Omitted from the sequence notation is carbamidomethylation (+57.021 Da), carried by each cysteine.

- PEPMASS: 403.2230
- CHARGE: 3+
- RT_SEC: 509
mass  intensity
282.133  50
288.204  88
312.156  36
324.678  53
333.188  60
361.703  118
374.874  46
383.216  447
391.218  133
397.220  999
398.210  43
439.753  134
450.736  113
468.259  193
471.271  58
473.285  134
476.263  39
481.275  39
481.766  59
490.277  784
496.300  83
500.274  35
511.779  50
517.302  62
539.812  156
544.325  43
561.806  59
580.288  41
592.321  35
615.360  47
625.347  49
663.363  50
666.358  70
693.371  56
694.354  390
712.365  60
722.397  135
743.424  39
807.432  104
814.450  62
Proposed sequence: EVTRPEIHAR
P(correct): 99%
Formula: C51H86N18O16
Theoretical neutral mass: 1206.6469 Da
Share of listed intensity explained: 71%
Backbone bonds with an ion: 7 of 9
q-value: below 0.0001
Source protein: Kinase, pfkB family (MXAN_3720, Q1D617)
Residues: 281-290
Measured neutral mass: 1206.647 Da
Order not shown by the fragments: H8-R10
Ions assigned:
  312.156 b3-H2O
  361.703 y6++
  383.216 y3
  397.220 prec-H2O+++
  439.753 y7++
  468.259 b4-H2O
  481.275 y8-H2O++
  490.277 y8++
  496.300 y4
  539.812 y9++
  625.347 y5
  694.354 b6-H2O
  712.365 b6
  722.397 y6
  807.432 b7-H2O

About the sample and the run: Taxon: Myxococcus xanthus DK 1622. Experimental condition: strain: DK1622 background; material: cells. Proteolysis was carried out with trypsin. Recorded with HCD fragmentation (instrument: Orbitrap Exploris 480).